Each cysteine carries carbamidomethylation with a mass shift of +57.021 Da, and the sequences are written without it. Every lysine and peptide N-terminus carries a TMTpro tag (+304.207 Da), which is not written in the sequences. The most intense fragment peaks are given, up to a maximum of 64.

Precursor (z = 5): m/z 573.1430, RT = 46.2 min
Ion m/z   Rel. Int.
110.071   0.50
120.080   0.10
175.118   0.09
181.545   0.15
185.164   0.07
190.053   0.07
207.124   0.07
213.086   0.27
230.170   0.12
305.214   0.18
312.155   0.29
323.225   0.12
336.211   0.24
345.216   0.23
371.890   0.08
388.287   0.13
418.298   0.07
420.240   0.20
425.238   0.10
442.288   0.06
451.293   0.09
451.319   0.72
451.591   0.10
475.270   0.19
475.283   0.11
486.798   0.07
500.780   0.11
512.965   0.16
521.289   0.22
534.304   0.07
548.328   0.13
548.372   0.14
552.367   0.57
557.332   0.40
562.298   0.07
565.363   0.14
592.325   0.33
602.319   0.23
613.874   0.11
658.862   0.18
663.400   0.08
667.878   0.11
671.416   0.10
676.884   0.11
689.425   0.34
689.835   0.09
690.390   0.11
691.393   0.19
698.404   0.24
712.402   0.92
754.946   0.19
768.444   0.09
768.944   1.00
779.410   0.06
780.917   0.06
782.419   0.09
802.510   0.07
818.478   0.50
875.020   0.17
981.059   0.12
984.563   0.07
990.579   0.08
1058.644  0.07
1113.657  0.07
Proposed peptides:
1. DTAVHGRPLTALVLPDVLHTK | very high, 99%
PTMs: only the fixed ones | Molecular formula: C117[13C]14H219N31[15N]4O35 | Calculated monoisotopic mass: 2860.6784 Da | Precursor mass error: +0.1 ppm | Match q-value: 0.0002 | Protein match: Diacylglycerol kinase theta (Dgkq, Q6P5E8) | Order not fixed by the main ion series: H5-T10, P15-D16
Fragment assignments: 110.071 = imm H, 213.086 = internal PD, 305.214 = whole tag, 312.155 = internal PDV, 336.211 = y3-H2O++, 345.216 = y3++, 371.890 = y7+++, 420.240 = b1, 425.238 = internal VLPD, 442.288 = y5-H2O++, 451.293 = y5++, 451.319 = y1, 451.591 = b10+++, 475.270 = b11+++, 512.965 = b12+++, 521.289 = b2, 548.328 = y7-H2O++, 552.367 = y2, 557.332 = y7++, 562.298 = internal PDVLH, 592.325 = b3, 613.874 = y8++, 663.400 = a4, 667.878 = b10-H2O++, 671.416 = y3-H2O, 676.884 = b10++, 689.425 = y3, 691.393 = b4, 712.402 = b11++, 768.944 = b12++, 802.510 = y4, 818.478 = b13++, 875.020 = b14++, 981.059 = b16++, 1113.657 = y7

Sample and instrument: The sample originates from Mus musculus. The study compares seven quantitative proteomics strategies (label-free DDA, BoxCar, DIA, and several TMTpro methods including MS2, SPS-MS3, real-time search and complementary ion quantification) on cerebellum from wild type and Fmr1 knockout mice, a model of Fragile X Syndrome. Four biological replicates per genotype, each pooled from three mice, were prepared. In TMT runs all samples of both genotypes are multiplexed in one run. Conditions of this sample: material: cerebellum; tmt mix: wild type and Fmr1 knockout. Proteins were proteolysed with trypsin. Data were collected with HCD fragmentation on Orbitrap Eclipse.